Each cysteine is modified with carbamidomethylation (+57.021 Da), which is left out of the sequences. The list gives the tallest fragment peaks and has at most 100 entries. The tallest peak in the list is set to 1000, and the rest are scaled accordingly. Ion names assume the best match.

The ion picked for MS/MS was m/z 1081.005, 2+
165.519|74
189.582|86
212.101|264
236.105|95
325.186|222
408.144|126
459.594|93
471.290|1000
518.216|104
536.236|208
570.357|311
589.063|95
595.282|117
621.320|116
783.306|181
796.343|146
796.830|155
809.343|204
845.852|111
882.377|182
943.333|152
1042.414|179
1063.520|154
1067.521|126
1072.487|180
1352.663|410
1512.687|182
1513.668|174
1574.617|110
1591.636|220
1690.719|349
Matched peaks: int PN 212.101, int PNI 325.186, y4 471.290, b4-H2O 518.216, b4 536.236, y5 570.357, b13 2+ 796.343, b6 809.343, b14 2+ 845.852, y9 1067.521, prec-NH3 2+ 1072.487, y12 1352.663, y13 1512.687, b13-NH3 1574.617, b13 1591.636, b14 1690.719
Sequence: KYEDICPSTHNMDVPNIK - probable
Modifications: only the fixed ones; Intensity explained: 68%; Observed mass: 2159.995 Da; Order not shown by the fragments: K1-D4, P7-T9, H10-D13, P15-K18

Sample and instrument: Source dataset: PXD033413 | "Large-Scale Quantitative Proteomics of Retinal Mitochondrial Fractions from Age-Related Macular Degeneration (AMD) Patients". The sample was prepared from Homo sapiens. The protease here was trypsin. Analysis was carried out on Orbitrap Fusion Lumos.